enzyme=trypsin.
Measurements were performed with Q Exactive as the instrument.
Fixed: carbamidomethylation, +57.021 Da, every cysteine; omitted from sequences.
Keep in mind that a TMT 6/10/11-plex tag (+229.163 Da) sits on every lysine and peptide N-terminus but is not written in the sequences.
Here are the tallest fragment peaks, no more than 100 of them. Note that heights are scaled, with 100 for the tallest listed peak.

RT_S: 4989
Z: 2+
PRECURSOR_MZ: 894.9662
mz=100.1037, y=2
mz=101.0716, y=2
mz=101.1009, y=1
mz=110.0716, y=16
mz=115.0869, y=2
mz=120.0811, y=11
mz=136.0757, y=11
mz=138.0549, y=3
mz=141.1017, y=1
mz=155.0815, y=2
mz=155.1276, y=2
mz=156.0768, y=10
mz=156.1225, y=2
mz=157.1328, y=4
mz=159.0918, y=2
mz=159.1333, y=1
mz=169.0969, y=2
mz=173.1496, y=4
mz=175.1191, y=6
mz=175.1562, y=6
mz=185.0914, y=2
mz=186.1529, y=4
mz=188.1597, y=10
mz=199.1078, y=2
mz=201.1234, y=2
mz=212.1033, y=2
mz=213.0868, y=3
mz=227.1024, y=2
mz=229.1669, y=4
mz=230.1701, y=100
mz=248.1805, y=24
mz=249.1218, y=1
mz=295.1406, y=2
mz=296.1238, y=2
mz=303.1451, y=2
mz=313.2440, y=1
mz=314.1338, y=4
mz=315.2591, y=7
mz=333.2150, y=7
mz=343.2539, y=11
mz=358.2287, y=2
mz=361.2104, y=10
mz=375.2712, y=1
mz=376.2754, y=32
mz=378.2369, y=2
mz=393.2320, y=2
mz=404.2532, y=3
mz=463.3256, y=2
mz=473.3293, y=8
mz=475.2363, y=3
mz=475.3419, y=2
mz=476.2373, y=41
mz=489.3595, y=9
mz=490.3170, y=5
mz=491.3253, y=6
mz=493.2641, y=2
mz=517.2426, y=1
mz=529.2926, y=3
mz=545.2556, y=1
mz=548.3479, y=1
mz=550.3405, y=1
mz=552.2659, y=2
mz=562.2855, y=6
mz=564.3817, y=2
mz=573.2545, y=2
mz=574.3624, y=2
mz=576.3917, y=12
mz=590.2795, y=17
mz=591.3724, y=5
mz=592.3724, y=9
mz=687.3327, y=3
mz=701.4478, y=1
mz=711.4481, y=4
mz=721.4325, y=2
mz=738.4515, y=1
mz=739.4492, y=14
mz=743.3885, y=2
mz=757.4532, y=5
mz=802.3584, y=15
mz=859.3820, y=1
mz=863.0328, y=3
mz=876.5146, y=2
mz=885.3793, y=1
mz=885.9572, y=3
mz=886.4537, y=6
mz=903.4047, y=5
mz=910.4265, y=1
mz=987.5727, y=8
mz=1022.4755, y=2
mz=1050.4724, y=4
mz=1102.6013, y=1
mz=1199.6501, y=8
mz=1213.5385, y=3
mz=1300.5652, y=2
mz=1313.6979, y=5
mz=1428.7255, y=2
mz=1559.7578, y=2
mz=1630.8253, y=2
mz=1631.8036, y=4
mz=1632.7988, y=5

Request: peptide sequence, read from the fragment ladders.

Since the precursor at m/z 894.9662 has charge 2+, its neutral mass is 1787.918 Da.

y series (read from the C-terminus; start 19.018, water plus a proton):
y1 376.2754: +357.2576 = K(+229.16)
y2 489.3595: +113.0841 = L/I
y3 576.3917: +87.0322 = S
y4 739.4492: +163.0575 = Y
y6 987.5727: +248.1235 = possibly F + T
y7 1102.6013: +115.0286 = D
y8 1199.6501: +97.0488 = P
y9 1313.6979: +114.0478 = N
y10 1428.7255: +115.0276 = D
How far from the last y ion to MH+? 360.20 = M with the terminal +229.16

Starting from a proton (1.007), the b series reads from the N-terminus:
b1 361.2104: +360.2031 = M with the terminal +229.16
b2 476.2373: +115.0269 = D
b3 590.2795: +114.0422 = N
b4 687.3327: +97.0532 = P
b5 802.3584: +115.0257 = D
b6 903.4047: +101.0463 = T
b7 1050.4724: +147.0677 = F
b8 1213.5385: +163.0661 = Y
b9 1300.5652: +87.0267 = S
How far from the last b ion to MH+ minus water? 470.35 = possibly K(+229.16) + L/I

The peptide matched here is MDNPDTFYSLK; its mass is calculated as 1787.917 Da. The mass differences alone cannot distinguish L from I.

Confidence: 99%
Peak identities:
- 376.28: y1 +K
- 489.36: y2 +L
- 576.39: y3 +S
- 739.45: y4 +Y
- 987.57: y6 +TF
- 1102.60: y7 +D
- 1199.65: y8 +P
- 1313.70: y9 +N
- 1428.73: y10 +D
- 361.21: b1 +M
- 476.24: b2 +D
- 590.28: b3 +N
- 687.33: b4 +P
- 802.36: b5 +D
- 903.40: b6 +T
- 1050.47: b7 +F
- 1213.54: b8 +Y
- 1300.57: b9 +S
- 573.25: b3-NH3
- 333.22: a1
- 562.29: a3
- 1022.48: a7
- 885.96: p-H2O 2+
- 886.45: p-NH3 2+
- 185.09: PD-CO internal
- 201.12: SL internal
- 212.10: NP internal
- 213.09: PD internal
- 249.12: TF internal
- 296.12: PDT-H2O internal
- 314.13: PDT internal
- 120.08: immonium F
- 136.08: immonium Y
- 230.17: cleaved tag